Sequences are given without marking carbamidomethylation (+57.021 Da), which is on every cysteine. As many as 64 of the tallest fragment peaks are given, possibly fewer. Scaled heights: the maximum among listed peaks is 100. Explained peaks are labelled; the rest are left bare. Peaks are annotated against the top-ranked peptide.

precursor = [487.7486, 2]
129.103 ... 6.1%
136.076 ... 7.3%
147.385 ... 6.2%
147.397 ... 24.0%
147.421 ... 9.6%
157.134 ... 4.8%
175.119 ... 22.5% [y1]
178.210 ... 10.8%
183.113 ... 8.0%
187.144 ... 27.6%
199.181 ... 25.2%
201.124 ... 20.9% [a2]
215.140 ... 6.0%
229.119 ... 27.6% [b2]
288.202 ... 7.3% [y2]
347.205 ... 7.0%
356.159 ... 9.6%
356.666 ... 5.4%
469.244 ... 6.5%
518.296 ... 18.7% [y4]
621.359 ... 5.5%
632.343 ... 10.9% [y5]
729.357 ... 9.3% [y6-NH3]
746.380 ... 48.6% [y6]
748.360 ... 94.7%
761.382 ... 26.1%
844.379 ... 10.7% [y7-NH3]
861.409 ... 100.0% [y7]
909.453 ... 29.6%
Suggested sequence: LDNNTELR
Conf.: almost certain, 99%
Chemical formula: C39H67N13O16
Calculated mass: 973.4829 Da
Share of listed intensity explained: 46%
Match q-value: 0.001
Protein match: Isocitrate dehydrogenase [NADP] (LOC113504438, A0A7E5WQ99)
Protein's organism: Trichoplusia ni

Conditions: Species in the dataset: Spodoptera frugiperda and Trichoplusia ni. Recorded for this sample: strain: High Five; material: cells; extract: tryptic peptides, high pH reversed-phase prefractionated; method: MaxQuant Andromeda peak list, HCD FTMS. The protein sample was treated with trypsin for digestion. The peak lists were processed by MaxQuant, which moves fragments of known charge to their 1+ m/z.